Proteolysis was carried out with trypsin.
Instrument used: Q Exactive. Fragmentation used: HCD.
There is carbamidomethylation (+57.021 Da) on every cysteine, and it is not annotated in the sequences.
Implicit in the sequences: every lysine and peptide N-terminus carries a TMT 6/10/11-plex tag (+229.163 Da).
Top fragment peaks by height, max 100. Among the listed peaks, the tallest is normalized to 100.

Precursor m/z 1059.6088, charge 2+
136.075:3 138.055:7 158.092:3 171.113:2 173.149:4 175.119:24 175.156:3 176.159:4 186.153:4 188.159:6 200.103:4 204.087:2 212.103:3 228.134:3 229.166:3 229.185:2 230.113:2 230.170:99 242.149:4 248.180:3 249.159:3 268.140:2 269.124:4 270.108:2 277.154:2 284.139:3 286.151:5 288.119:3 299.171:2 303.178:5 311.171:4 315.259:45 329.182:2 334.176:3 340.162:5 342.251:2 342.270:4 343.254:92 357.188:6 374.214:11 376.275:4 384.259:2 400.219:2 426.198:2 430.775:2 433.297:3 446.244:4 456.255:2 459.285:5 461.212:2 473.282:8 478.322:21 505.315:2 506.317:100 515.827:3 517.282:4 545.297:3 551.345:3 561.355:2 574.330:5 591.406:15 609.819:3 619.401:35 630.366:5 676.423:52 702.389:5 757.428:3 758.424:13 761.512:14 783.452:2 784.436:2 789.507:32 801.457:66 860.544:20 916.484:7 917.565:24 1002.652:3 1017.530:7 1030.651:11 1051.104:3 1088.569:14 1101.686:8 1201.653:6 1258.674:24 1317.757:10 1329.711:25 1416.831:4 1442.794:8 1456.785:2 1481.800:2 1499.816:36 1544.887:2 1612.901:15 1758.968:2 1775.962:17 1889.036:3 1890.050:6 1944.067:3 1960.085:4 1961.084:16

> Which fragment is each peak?
mz,ion
136.075,imm(Y)
158.092,y1-NH3
171.113,internal IG
175.119,y1
200.103,internal AQ
212.103,internal QT-H2O
228.134,internal VQ
230.113,internal QT
230.170,cleaved tag
242.149,internal GLA
249.159,internal YI-CO
270.108,internal ATD-H2O
277.154,internal YI
286.151,y2-NH3
288.119,internal ATD
299.171,internal VAQ
303.178,y2
311.171,internal VQT-H2O
315.259,a1
329.182,internal VQT
334.176,internal YIG
343.254,b1
357.188,y3-NH3
374.214,y3
400.219,internal QTVA
456.255,y4-NH3
473.282,y4
478.322,a2
506.317,b2
574.330,y5
591.406,a3
619.401,b3
676.423,b4
702.389,y6
761.512,a5
783.452,y7-H2O
784.436,y7-NH3
789.507,b5
801.457,y7
860.544,b6
916.484,y8
917.565,b7
1002.652,a8
1017.530,y9
1030.651,b8
1051.104,parent-NH3(2+)
1088.569,y10
1101.686,b9
1201.653,y11
1258.674,y12
1317.757,b11
1329.711,y13
1416.831,b12
1442.794,y14
1481.800,y15-H2O
1499.816,y15
1544.887,b13
1612.901,y16
1775.962,y17

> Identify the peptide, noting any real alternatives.
LYIGLAGLATDVQTVAQR 99%

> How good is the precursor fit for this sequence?
The mass error is -0.8 ppm, as the calculated m/z is 1059.6096.

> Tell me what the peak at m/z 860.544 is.
Ion: b6. m/z: 860.544. Corresponds to the first 6 residues (LYIGLA), charge 1+.